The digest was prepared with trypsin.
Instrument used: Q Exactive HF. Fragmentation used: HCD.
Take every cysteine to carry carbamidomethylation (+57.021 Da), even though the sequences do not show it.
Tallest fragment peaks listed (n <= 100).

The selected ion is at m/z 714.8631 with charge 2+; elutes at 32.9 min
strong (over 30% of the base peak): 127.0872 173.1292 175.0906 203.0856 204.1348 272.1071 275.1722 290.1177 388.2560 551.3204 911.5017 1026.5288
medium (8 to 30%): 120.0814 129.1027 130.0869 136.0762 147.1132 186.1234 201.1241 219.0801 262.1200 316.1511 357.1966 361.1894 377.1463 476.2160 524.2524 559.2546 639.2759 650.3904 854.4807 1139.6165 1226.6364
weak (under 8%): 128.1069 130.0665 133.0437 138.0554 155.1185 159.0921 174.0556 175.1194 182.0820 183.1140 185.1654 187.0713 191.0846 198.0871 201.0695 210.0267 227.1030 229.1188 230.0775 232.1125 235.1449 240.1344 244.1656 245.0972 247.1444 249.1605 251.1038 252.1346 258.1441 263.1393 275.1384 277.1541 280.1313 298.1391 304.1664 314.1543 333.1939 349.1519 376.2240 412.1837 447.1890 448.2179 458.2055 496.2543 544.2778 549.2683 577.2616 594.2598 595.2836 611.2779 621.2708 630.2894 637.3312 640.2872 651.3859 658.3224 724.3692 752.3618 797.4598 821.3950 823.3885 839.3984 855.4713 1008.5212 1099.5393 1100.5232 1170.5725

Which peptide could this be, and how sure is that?
AMSLDGGFVYIAGK
Certainty: almost certain, 99%
Also possible: none in contention

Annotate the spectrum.
175.0906: a2
173.1292: internal SL-28
203.0856: b2
275.1722: y3
272.1071: b3-18
1026.5288: y10
551.3204: y5
290.1177: b3
388.2560: y4
204.1348: y2
911.5017: y9
201.1241: internal SL
120.0814: imm(F)
129.1027: y1-18
136.0762: imm(Y)
377.1463: internal DGGF
650.3904: y6
1226.6364: y12
147.1132: y1
361.1894: internal GGFV
316.1511: internal SLD
262.1200: a3
130.0869: y1-17
219.0801: internal MS
854.4807: y8
186.1234: y2-18
1139.6165: y11
201.0695: internal MS-18
249.1605: internal YI-28
263.1393: internal VY
230.0775: internal DGG
797.4598: y7
304.1664: internal GFV
298.1391: internal SLD-18
277.1541: internal YI
1008.5212: y10-18
183.1140: internal SL-18
191.0846: internal MS-28
229.1188: internal LD
247.1444: internal FV
376.2240: internal VYI
447.1890: internal MSLD
258.1441: y3-17
235.1449: internal VY-28